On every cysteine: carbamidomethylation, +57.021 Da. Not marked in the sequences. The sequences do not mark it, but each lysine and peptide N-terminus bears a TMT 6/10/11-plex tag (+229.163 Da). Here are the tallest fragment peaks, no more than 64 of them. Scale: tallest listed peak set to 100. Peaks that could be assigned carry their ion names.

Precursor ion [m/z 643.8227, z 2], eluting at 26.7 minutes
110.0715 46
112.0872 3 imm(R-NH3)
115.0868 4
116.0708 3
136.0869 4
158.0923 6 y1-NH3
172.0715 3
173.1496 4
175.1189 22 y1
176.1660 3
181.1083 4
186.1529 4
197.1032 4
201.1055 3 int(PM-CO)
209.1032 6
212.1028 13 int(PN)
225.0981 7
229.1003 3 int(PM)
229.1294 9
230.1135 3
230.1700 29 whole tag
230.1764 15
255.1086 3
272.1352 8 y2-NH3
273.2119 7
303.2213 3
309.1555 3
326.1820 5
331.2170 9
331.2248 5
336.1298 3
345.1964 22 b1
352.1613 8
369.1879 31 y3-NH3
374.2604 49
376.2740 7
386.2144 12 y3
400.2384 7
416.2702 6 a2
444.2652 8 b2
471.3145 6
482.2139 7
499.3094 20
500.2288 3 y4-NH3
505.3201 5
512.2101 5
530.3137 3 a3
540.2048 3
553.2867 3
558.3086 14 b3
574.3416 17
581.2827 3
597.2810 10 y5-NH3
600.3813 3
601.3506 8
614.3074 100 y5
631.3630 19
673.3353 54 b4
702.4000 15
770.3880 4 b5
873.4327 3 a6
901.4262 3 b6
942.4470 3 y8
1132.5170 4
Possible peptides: {"DVNDPMPNR": "99%"}
Mods: only the fixed ones
Matched intensity: 51%
Organism: Homo sapiens
Measured neutral mass: 1285.631 Da
Residues the ladder does not order: P7-N8

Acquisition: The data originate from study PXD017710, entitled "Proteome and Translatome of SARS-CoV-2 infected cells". Organism(s): Homo sapiens. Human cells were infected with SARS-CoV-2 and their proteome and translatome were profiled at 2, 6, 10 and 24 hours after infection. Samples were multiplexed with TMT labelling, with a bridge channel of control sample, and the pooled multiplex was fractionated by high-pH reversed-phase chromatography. Proteins were proteolysed with trypsin. MS/MS on Q Exactive HF, fragmentation by HCD.